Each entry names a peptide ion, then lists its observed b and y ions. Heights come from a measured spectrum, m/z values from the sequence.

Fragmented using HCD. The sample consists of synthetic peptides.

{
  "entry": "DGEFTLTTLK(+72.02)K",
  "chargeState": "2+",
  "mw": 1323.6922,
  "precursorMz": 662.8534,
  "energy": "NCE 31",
  "peak_list": {"147.1128": [0.21, "y1"], "173.0557": [0.22, "b2"], "302.0983": [0.38, "b3"], "347.2289": [0.22, "y2"], "388.2498": [0.01, "y6(2+)"], "449.1667": [0.05, "b4"], "460.3130": [0.10, "y3"], "512.3079": [0.04, "y8(2+)"], "561.3607": [0.11, "y4"], "605.3399": [0.01, "y10(2+)"], "662.4083": [1.00, "y5"], "775.4924": [0.19, "y6"], "876.5400": [0.23, "y7"], "978.4778": [0.01, "b9"], "1023.6085": [0.11, "y8"], "1152.6511": [0.01, "y9"], "1209.6725": [0.01, "y10"]}
}

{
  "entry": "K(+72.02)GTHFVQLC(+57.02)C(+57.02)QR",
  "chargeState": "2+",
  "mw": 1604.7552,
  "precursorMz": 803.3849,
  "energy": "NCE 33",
  "peak_list": {"175.1190": [0.84, "y1"], "258.1448": [0.34, "b2"], "359.1925": [0.37, "b3"], "496.2514": [1.00, "b4"], "643.3198": [0.99, "b5"], "742.3882": [0.42, "b6"], "983.5309": [0.31, "b8"]}
}

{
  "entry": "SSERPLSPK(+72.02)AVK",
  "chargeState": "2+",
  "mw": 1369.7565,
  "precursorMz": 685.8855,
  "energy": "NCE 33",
  "peak_list": {"147.1128": [0.90, "y1"], "246.1812": [0.37, "y2"], "317.2183": [0.24, "y3"], "427.7220": [0.09, "b8(2+)"], "460.2150": [0.27, "b4"], "527.7800": [0.49, "b9(2+)"], "563.2986": [0.37, "b10(2+)"], "614.3872": [0.21, "y5"], "670.3519": [0.13, "b6"], "757.3839": [0.52, "b7"], "911.5560": [0.32, "y8"], "1054.5527": [0.57, "b9"], "1125.5898": [1.00, "b10"], "1224.6583": [0.59, "b11"]}
}

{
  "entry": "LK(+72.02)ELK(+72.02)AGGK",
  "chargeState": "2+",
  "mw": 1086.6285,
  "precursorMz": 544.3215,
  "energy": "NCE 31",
  "peak_list": {"147.1128": [0.47, "y1"], "204.1343": [0.05, "y2"], "261.1557": [0.11, "y3"], "314.2074": [0.37, "b2"], "323.2001": [0.01, "y6(2+)"], "332.1928": [0.17, "y4"], "378.7287": [0.01, "b5(2+)"], "443.2500": [0.17, "b3"], "471.2687": [0.01, "b8(2+)"], "487.7795": [0.20, "y8(2+)"], "532.3090": [0.08, "y5"], "556.3341": [0.02, "b4"], "645.3930": [0.15, "y6"], "774.4356": [1.00, "y7"], "827.4873": [0.01, "b6"], "884.5088": [0.01, "b7"], "941.5302": [0.01, "b8"], "974.5517": [0.16, "y8"]}
}

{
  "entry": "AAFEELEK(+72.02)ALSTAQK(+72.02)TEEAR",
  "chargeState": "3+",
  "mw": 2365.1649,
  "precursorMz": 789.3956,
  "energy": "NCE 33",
  "peak_list": {"143.0815": [0.27, "b2"], "175.1190": [0.68, "y1"], "246.1561": [0.41, "y2"], "290.1499": [0.28, "b3"], "375.1987": [0.37, "y3"], "495.7426": [0.13, "b8(2+)"], "504.2412": [0.27, "y4"], "548.2351": [0.16, "b5"], "605.2889": [1.00, "y5"], "661.3192": [0.21, "b6"], "790.3618": [0.28, "b7"], "805.4050": [0.91, "y6"], "933.4636": [1.00, "y7"], "990.4778": [0.34, "b8"], "1004.5007": [0.65, "y8"], "1061.5150": [0.44, "b9"], "1105.5483": [0.45, "y9"], "1192.5804": [0.88, "y10"], "1305.6644": [0.29, "y11"], "1376.7015": [0.19, "y12"]}
}

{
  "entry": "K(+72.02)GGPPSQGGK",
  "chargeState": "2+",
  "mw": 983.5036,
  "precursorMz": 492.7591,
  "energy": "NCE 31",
  "peak_list": {"147.1128": [0.29, "y1"], "204.1343": [0.10, "y2"], "258.1448": [0.38, "b2"], "261.1557": [0.41, "y3"], "315.1663": [0.68, "b3"], "335.6796": [0.02, "y7(2+)"], "364.1903": [0.02, "y8(2+)"], "389.2143": [0.10, "y4"], "391.1956": [0.06, "b8(2+)"], "412.2191": [0.30, "b4"], "476.2463": [0.09, "y5"], "509.2718": [0.04, "b5"], "573.2991": [0.36, "y6"], "670.3519": [0.61, "y7"], "724.3624": [0.01, "b7"], "727.3734": [0.79, "y8"], "781.3839": [0.01, "b8"], "784.3948": [1.00, "y9"]}
}

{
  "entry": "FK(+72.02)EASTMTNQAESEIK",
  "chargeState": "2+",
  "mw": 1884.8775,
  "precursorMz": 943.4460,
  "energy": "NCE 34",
  "peak_list": {"147.1128": [0.35, "y1"], "260.1969": [0.19, "y2"], "348.1918": [1.00, "b2"], "476.2715": [0.26, "y4"], "477.2344": [0.66, "b3"], "605.3141": [0.14, "y5"], "676.3512": [0.26, "y6"], "918.4527": [0.18, "y8"], "1019.5004": [0.36, "y9"], "1150.5409": [0.30, "y10"], "1251.5885": [0.37, "y11"], "1338.6206": [0.57, "y12"], "1409.6577": [0.35, "y13"], "1538.7003": [0.40, "y14"]}
}

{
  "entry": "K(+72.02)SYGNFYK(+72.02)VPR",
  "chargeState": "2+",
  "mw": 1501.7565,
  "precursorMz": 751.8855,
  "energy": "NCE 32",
  "peak_list": {"175.1190": [0.49, "y1"], "272.1717": [0.65, "y2"], "288.1554": [0.58, "b2"], "371.2401": [0.20, "y3"], "451.2187": [0.12, "b3"], "498.2691": [0.10, "y7(2+)"], "508.2402": [0.06, "b4"], "571.3562": [0.31, "y4"], "881.4880": [0.35, "y6"], "932.4149": [0.01, "b7"], "995.5309": [0.11, "y7"], "1052.5524": [1.00, "y8"], "1215.6157": [0.57, "y9"], "1302.6477": [0.30, "y10"], "1328.6521": [0.03, "b10"]}
}

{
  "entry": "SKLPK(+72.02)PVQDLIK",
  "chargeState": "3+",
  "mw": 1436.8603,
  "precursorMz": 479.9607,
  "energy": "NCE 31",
  "peak_list": {"147.1128": [0.31, "y1"], "187.1441": [0.18, "y3(2+)"], "216.1343": [0.40, "b2"], "260.1969": [0.13, "y2"], "313.6972": [0.17, "b5(2+)"], "329.2183": [0.89, "b3"], "362.2236": [0.08, "b6(2+)"], "373.2809": [0.08, "y3"], "406.7475": [0.26, "y7(2+)"], "426.2711": [0.13, "b4"], "488.3079": [0.13, "y4"], "506.8055": [0.07, "y8(2+)"], "611.8739": [0.08, "y10(2+)"], "616.3665": [0.45, "y5"], "626.3872": [0.20, "b5"], "715.4349": [0.22, "y6"], "812.4876": [1.00, "y7"], "822.5084": [0.03, "b7"], "1012.6037": [0.01, "y8"], "1109.6565": [0.01, "y9"]}
}